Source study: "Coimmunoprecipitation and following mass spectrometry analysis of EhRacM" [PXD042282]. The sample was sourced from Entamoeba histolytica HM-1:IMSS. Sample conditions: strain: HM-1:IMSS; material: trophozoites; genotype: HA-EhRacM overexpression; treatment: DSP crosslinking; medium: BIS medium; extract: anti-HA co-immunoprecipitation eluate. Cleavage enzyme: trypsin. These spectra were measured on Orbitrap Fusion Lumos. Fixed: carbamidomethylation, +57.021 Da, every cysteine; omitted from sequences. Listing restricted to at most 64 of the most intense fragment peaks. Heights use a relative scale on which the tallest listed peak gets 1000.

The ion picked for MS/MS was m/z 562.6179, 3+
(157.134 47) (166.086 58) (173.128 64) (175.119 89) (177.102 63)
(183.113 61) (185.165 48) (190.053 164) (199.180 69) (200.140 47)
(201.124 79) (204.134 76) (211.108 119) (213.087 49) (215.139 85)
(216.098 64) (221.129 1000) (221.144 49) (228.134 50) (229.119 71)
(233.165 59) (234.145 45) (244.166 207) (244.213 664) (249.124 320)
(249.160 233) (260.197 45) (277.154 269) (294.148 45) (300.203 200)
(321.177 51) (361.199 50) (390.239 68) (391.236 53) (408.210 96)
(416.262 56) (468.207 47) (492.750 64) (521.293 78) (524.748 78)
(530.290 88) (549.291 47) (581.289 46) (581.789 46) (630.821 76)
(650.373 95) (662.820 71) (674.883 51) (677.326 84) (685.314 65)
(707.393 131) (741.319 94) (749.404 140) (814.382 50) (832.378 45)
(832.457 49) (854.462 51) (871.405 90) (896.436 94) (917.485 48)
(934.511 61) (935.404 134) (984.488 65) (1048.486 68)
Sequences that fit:
1) TFIYLIGHGGEGFM(+15.99)K	confident
Modifications: oxidation on M14; Chemical formula: C79H116N18O21S; Monoisotopic mass: 1684.8283 Da; Error: +2.1 ppm; Bonds covered: 8 of 14; Protein: GPI-anchor transamidase, putative (EHI_092280, C4LUZ2); Species: Entamoeba histolytica; Precursor neutral mass: 1684.832 Da; Order taken from the database: T1-F2, G7-H8, E11-F13, M14-K15
Fragment annotation: a2 (221.129), b2 (249.124), y9 (935.404), y7 (741.319), y9-CH4SO (871.405), b10^2 (530.290), y7-CH4SO (677.326), y10^2 (524.748), y12-CH4SO^2 (630.821), y12^2 (662.820), y10 (1048.486), int IYL (390.239), y10-CH4SO (984.488), y10-CH4SO^2 (492.750), y8-CH4SO (814.382), y11-CH4SO^2 (549.291), y9^2 (468.207), y11^2 iso1 (581.789), y11^2 (581.289), y2 (294.148)